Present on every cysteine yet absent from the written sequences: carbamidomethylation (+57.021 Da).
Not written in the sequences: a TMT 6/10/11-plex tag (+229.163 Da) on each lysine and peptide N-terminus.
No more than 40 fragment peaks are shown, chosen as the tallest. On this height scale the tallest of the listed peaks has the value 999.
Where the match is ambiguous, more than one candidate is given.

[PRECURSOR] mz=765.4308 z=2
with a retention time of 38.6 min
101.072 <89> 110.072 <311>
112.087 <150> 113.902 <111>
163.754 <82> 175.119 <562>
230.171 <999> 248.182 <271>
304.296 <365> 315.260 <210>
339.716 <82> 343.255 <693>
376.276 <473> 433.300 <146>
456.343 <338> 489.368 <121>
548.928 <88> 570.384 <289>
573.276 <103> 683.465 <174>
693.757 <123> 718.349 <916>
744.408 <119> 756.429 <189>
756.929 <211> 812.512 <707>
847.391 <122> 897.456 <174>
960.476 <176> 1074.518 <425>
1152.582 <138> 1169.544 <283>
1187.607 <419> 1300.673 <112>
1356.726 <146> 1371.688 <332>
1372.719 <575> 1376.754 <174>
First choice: LLNLEPSGSQSR - very strong
Modifications: only the fixed ones | Calculated mass: 1528.8412 Da | Bond coverage: 6 of 11 | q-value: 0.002 | Protein match: ATP-dependent RNA helicase SUPV3L1, mitochondrial (Supv3l1, Q5EBA1) | Position in protein: 685-696 | Protein's organism: Rattus norvegicus | Measured neutral mass: 1528.847 Da | Order not fixed by the main ion series: P6-S11
Assigned peaks: {"175.12": "y_1", "718.35": "y_7", "847.39": "y_8", "960.48": "y_9", "1074.52": "y_10", "1187.61": "y_11", "343.26": "b_1", "456.34": "b_2", "570.38": "b_3", "683.47": "b_4", "812.51": "b_5", "315.26": "a_1", "756.43": "parent-H2O++", "101.07": "Q immonium", "112.09": "R-NH3 immonium", "230.17": "cleaved tag", "756.93": "parent-H2O++ 13C"}

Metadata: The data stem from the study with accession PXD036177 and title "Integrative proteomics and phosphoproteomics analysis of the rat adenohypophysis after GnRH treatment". Organism: Rattus norvegicus. The study asks how gonadotropin-releasing hormone (GnRH) stimulation changes protein abundance and protein phosphorylation in the rat adenohypophysis, in relation to FSH synthesis and secretion. Male rats received a GnRH analog (gonadorelin) or served as negative controls, three pooled replicates per group. Samples were TMT-labelled, combined, fractionated by high-pH HPLC and analysed for the proteome and an IMAC-enriched phosphoproteome. Conditions of this sample: material: adenohypophysis; multiplexed conditions: negative control and GnRH (gonadorelin) treated. Protease: trypsin. The peptide ions were fragmented by HCD; the mass spectrometer was Q Exactive HF.